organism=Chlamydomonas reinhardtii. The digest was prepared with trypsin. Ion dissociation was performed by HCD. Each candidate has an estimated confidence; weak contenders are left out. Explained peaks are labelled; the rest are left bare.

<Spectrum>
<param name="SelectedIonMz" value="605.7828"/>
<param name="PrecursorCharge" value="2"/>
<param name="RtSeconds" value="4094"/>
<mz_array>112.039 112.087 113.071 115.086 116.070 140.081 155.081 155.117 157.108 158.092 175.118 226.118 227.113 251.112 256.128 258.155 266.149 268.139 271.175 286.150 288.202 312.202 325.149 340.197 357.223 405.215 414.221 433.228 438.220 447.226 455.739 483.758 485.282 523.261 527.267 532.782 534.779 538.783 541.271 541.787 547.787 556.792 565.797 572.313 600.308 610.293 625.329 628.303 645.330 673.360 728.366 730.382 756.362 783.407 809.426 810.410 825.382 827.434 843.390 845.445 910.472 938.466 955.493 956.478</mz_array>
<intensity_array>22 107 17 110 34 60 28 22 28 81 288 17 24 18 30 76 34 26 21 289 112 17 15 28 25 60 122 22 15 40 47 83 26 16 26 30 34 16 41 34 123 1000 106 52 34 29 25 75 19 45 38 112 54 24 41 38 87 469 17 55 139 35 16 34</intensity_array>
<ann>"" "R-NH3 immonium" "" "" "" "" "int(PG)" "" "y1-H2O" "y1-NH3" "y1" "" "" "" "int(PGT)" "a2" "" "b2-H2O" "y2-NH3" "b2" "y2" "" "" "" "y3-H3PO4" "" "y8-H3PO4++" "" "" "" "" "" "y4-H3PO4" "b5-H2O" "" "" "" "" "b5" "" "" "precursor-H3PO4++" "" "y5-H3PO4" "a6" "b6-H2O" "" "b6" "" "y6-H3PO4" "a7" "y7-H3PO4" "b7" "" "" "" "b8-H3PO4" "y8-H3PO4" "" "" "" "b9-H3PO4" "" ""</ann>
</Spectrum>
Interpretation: (ac)-SRPGTSQS(ph)LR, very strong
Theoretical neutral mass: 1209.5503 Da
Precursor mass error: +0.6 ppm
Share of listed intensity explained: 70%
Taxon: Chlamydomonas reinhardtii